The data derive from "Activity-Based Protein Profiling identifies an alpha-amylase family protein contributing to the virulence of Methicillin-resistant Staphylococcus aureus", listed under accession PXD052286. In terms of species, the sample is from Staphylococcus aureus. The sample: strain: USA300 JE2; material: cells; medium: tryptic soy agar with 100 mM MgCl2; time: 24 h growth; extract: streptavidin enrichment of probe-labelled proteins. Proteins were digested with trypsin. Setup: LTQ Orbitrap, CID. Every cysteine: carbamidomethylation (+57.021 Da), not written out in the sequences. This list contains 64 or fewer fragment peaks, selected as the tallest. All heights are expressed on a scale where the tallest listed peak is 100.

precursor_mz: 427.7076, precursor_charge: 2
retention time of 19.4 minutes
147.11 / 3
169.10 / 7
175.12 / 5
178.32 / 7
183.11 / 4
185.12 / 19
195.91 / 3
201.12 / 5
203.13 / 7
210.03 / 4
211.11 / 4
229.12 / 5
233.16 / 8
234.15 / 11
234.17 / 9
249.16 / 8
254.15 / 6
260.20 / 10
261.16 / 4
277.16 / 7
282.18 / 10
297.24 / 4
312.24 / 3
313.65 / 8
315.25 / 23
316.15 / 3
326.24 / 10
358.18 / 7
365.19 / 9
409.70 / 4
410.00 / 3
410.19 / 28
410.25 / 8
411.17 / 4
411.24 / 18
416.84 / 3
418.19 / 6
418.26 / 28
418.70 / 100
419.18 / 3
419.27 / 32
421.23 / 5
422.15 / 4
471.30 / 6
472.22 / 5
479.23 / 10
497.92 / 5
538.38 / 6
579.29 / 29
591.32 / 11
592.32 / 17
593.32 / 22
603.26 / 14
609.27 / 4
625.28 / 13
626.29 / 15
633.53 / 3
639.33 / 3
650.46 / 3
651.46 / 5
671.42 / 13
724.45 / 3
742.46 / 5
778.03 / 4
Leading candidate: EVFNMSK
Confidence: probable, 95%
Mods: none
Molecular formula: C37H59N9O12S
Intensity explained: 31%
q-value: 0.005
Organism: Staphylococcus aureus
Observed mass: 853.401 Da
Order not fixed by the main ion series: E1-V2
Fragment matches: 147.11 is y1, 201.12 is a2, 211.11 is b2-H2O, 229.12 is b2, 234.15 is y2, 313.65 is y5²⁺, 358.18 is b3-H2O, 365.19 is y3, 418.70 is parent-H2O²⁺, 472.22 is b4-H2O, 479.23 is y4, 603.26 is b5-H2O, 609.27 is y5-NH3, 626.29 is y5